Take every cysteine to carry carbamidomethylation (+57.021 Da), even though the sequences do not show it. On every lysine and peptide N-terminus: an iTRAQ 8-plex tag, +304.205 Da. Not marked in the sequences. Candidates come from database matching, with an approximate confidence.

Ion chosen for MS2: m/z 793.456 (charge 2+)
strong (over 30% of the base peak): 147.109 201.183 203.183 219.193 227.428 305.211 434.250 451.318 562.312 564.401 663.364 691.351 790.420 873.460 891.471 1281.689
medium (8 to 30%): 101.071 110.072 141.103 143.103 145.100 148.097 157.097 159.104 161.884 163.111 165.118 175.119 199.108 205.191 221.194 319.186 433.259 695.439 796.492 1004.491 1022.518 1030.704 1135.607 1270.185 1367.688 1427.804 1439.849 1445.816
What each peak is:
| m/z | ion |
|---|---|
| 434.250 | b1 |
| 691.351 | b3 |
| 451.318 | y1 |
| 790.420 | b4 |
| 305.211 | cleaved tag |
| 562.312 | b2 |
| 873.460 | b5-H2O |
| 663.364 | a3 |
| 564.401 | y2 |
| 891.471 | b5 |
| 1022.518 | b6 |
| 796.492 | y4 |
| 695.439 | y3 |
| 1135.607 | b7 |
| 1004.491 | b6-H2O |
| 101.071 | Imm-Q |
Best match: EQEVTMLK [0.99]
Calculated monoisotopic mass: 1584.9007 Da
Explained intensity: 47%
Backbone bonds with an ion: 7 of 7
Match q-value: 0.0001
Precursor neutral mass: 1584.897 Da
Stretches of unproven order: none

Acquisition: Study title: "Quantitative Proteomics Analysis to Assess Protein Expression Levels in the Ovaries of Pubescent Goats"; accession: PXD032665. Taxon: Capra hircus. The sample: strain: Anhui white goat; material: ovary; itraq mix: prepubertal and pubertal ovaries. Proteolysis was carried out with trypsin. The instrument in this experiment was Q Exactive HF.